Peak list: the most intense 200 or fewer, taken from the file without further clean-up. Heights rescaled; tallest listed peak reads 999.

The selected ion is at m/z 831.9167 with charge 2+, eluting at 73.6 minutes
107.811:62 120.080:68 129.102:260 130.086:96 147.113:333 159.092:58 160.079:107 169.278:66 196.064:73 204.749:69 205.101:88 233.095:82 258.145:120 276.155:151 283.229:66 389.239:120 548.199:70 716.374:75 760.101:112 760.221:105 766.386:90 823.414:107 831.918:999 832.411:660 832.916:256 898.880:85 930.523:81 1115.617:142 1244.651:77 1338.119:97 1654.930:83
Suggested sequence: MTGEEGKEVIAEIEK - 0.99
Modifications: none | Formula: C70H119N17O27S | Calculated monoisotopic mass: 1661.8182 Da | Precursor error: +0.4 ppm | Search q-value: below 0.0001 | Protein: Telomere-associated protein RIF1 (Rif1, Q6PR54) | Location: 37-51 | Organism: Mus musculus | Measured neutral mass: 1661.819 Da | Order not shown by the fragments: G3-E4, G6-K7, E8-E12
Ion assignments: 129.102 [y(1)-H2O], 130.086 [y(1)-NH3], 147.113 [y(1)], 205.101 [a(2)], 233.095 [b(2)], 258.145 [y(2)-H2O], 276.155 [y(2)], 389.239 [y(3)], 548.199 [b(5)], 766.386 [y(14)++], 823.414 [parent-NH3++], 831.918 [parent++], 930.523 [y(8)], 1115.617 [y(10)], 1244.651 [y(11)]

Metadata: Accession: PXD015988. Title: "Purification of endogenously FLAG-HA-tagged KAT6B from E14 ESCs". Source organism: Mus musculus. Enzyme used for proteolysis: trypsin. Fragment spectra were generated by HCD and measured on Orbitrap Fusion Lumos.